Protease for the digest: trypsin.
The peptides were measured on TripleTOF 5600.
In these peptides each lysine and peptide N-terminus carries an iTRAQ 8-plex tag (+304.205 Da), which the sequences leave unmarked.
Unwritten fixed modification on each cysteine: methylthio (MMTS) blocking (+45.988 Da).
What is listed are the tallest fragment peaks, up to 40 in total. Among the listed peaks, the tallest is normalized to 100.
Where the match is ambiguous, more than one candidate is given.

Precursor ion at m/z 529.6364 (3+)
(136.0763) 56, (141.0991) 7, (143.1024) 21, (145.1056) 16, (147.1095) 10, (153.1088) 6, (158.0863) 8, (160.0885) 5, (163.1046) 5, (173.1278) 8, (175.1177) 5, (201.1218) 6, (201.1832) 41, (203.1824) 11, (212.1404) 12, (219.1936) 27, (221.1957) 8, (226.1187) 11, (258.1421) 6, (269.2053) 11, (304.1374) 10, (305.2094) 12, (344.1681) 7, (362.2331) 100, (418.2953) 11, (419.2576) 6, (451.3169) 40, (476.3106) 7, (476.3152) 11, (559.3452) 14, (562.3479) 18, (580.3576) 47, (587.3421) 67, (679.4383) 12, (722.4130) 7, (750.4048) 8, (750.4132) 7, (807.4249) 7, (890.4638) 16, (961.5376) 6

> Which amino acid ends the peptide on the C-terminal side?
Lysine (K).

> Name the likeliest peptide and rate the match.
1) GPQYGTVEK (prob. 99%)

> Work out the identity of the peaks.
ion	m/z
imm Y	136.0763
int. TV-CO	173.1278
int. TV	201.1218
int. PQ	226.1187
int. GTV	258.1421
whole tag	305.2094
b1	362.2331
y1	451.3169
a3	559.3452
y2-H2O	562.3479
y2	580.3576
b3	587.3421
a4	722.4130
b4	750.4048
b5	807.4249
b6-H2O	890.4638

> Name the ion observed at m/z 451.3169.
The peak at m/z 451.3169 comes from y1, that is, the last residue (K), charge 1+.

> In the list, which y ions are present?
y1 and y2.

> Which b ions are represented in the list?
b1, b3, b4 and b5.